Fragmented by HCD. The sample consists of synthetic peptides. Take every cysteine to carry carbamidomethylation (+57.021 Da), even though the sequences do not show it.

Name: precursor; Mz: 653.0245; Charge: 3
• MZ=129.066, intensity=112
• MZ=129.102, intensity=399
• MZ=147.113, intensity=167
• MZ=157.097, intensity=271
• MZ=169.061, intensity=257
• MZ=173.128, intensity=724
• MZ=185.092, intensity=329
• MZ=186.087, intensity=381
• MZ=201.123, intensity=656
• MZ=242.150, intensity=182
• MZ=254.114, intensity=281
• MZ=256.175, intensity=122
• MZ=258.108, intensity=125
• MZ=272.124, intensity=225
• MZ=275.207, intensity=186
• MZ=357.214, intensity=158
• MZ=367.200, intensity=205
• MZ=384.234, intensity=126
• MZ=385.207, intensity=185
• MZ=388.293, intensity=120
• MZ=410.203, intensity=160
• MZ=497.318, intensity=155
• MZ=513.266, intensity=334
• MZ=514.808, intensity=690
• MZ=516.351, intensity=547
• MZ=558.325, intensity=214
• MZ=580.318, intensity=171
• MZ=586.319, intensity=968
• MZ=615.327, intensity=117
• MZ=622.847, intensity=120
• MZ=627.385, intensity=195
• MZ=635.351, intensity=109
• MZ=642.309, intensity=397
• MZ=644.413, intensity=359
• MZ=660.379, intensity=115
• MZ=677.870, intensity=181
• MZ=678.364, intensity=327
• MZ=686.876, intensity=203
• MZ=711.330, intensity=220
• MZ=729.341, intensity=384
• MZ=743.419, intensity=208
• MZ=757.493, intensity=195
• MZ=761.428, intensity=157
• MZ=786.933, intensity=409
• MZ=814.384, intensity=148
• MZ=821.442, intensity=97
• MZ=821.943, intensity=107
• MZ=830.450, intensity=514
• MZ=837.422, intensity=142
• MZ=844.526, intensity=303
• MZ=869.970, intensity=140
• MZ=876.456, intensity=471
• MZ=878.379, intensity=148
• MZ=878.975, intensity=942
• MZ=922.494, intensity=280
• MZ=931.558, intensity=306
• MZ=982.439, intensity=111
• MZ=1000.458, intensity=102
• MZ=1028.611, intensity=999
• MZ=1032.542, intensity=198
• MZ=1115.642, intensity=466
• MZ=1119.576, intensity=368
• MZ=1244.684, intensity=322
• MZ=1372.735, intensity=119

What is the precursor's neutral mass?
Take the m/z, subtract 1.00728, multiply what remains by 3, and you get 1956.052 Da.

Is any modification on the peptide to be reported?
No modification to report.

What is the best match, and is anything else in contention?
ISPSSLQESPSSLQGALKK
Conf.: confident

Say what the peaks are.
147.113 -> y1, 275.207 -> y2, 388.293 -> y3, 516.351 -> y5, 644.413 -> y6, 757.493 -> y7, 844.526 -> y8, 931.558 -> y9, 1028.611 -> y10, 514.808 -> y10++, 1115.642 -> y11, 558.325 -> y11++, 1244.684 -> y12, 622.847 -> y12++, 1372.735 -> y13, 686.876 -> y13++, 743.419 -> y14++, 786.933 -> y15++, 830.450 -> y16++, 878.975 -> y17++, 586.319 -> y17+++, 922.494 -> y18++, 615.327 -> y18+++, 201.123 -> b2, 385.207 -> b4, 129.102 -> y1-H2O, 627.385 -> y6-NH3, 677.870 -> y13-H2O++, 678.364 -> y13-NH3++, 821.442 -> y16-H2O++, 821.943 -> y16-NH3++, 869.970 -> y17-H2O++, 367.200 -> b4-H2O, 173.128 -> a2, 357.214 -> a4, 129.066 -> internal GA, 157.097 -> internal SP-CO, 185.092 -> internal SP, 186.087 -> internal QG, 242.150 -> internal LQ, 254.114 -> internal SPS-H2O, 258.108 -> internal QE, 272.124 -> internal SPS, 513.266 -> internal PSSLQ, 642.309 -> internal PSSLQE